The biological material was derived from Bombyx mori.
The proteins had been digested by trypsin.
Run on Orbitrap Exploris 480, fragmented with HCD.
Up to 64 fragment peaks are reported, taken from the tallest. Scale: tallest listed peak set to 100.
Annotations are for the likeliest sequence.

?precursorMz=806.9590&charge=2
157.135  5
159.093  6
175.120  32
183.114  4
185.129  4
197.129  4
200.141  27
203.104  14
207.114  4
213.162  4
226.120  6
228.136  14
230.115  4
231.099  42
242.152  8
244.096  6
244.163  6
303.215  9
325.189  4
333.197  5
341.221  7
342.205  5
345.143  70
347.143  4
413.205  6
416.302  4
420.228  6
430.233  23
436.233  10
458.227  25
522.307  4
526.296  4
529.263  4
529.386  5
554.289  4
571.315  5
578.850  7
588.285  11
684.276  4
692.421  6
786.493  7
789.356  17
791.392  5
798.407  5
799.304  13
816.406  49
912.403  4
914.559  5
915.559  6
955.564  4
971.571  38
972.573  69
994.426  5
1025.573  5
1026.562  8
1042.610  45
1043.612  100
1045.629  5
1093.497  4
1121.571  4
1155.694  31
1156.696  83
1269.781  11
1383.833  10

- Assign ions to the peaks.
  - y1, 175.12
- a2, 203.10
- b2, 231.10
- LAG internal, 242.15
- y2, 303.22
- NIL internal, 341.22
- b3, 345.14
- y3, 416.30
- a4, 430.23
- b4, 458.23
- y4, 529.39
- b5-NH3, 554.29
- b5, 571.32
- y6, 786.49
- y8, 971.57
- y9-NH3, 1025.57
- y9, 1042.61
- y10, 1155.69

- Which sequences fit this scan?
  * TENILAGQQELIKR, probability 99%

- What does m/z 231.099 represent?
  It is b2 at m/z 231.099: the first 2 residues (TE), charge 1+.

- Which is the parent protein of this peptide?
  Fructose-bisphosphate aldolase (778467, A0A8R2DMD5), residues 346 to 359; the same sequence is also encoded elsewhere (other genes: 1).